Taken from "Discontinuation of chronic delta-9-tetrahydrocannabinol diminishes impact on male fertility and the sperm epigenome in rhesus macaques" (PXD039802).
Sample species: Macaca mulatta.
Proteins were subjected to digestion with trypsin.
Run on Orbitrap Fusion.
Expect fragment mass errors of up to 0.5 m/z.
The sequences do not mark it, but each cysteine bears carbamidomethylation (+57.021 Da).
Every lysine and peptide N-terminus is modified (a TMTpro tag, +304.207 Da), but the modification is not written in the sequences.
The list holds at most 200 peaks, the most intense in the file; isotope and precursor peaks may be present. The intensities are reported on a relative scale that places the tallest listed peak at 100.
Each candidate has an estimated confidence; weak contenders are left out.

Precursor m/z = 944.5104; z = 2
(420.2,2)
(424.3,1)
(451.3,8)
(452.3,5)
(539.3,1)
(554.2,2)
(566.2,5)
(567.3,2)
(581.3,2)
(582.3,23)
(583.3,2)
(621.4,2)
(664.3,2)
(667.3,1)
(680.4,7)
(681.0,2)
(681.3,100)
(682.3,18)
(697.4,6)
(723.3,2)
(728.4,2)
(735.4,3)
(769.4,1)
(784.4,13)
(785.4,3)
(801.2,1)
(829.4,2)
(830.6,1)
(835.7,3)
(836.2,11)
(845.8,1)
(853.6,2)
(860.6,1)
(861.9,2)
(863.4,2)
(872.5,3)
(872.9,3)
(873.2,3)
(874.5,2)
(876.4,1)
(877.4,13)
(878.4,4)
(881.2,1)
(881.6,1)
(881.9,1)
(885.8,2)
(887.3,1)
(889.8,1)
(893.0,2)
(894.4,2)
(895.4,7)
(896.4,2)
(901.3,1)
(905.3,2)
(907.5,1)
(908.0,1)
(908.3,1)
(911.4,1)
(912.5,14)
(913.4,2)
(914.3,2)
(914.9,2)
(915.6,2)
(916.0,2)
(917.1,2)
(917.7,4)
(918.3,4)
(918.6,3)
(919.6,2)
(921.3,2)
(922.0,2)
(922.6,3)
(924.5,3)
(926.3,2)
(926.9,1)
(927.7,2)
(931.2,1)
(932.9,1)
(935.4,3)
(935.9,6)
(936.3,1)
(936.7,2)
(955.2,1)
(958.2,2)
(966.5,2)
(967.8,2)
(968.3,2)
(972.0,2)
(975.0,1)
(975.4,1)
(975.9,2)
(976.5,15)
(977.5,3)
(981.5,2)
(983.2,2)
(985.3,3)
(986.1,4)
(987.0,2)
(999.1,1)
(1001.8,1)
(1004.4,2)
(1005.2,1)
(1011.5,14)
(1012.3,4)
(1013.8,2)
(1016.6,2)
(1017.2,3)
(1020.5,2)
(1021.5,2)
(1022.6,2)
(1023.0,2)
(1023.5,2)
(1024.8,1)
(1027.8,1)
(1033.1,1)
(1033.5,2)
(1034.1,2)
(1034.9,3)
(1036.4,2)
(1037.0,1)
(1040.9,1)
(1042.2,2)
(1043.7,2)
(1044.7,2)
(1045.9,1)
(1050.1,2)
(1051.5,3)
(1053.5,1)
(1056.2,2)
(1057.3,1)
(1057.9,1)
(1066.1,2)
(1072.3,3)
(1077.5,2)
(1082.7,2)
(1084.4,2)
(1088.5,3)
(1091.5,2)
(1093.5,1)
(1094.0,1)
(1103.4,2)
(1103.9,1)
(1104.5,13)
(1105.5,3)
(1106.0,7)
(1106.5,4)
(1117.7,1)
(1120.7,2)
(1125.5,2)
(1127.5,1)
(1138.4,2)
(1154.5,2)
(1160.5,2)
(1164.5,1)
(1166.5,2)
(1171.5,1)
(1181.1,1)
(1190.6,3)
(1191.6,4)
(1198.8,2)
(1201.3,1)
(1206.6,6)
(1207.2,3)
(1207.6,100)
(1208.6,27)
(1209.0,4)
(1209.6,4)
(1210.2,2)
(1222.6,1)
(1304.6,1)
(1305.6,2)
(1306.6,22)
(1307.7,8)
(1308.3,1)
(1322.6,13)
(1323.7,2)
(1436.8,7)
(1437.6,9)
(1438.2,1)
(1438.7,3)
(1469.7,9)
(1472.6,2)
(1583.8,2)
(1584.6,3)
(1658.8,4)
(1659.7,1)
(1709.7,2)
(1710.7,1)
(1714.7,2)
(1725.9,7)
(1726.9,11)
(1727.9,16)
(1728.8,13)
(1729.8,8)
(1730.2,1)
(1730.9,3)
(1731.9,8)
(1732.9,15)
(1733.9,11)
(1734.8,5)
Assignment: FNDPVVQSDMK
How sure: almost certain
Other possibilities: none in contention
Chemical formula: C71[13C]14H136N16[15N]4O25S; Matched intensity: 54%
Peak labels: y1 at 451.3, b1 at 452.3, b2 at 566.2, b2 13C at 567.3, y2 at 582.3, y2 13C at 583.3, b3-NH3 at 664.3, y3-NH3 at 680.4, b3 at 681.3, b3 13C at 682.3, y3 at 697.4, y4 at 784.4, y4 13C at 785.4, b5 at 877.4, b5 13C at 878.4, y5-H2O at 894.4, y5-NH3 at 895.4, y5-NH3 13C at 896.4, y5 at 912.5, y5 13C at 913.4, b6 at 976.5, b6 13C at 977.5, y6 at 1011.5, y6 13C at 1012.3, b7 at 1104.5, b7 13C at 1105.5, y8-NH3 at 1190.6, b8 at 1191.6, y8 at 1207.6, y8 13C at 1208.6, y9-NH3 at 1305.6, b9 at 1306.6, b9 13C at 1307.7, y9 at 1322.6, y9 13C at 1323.7, y10 at 1436.8, b10 at 1437.6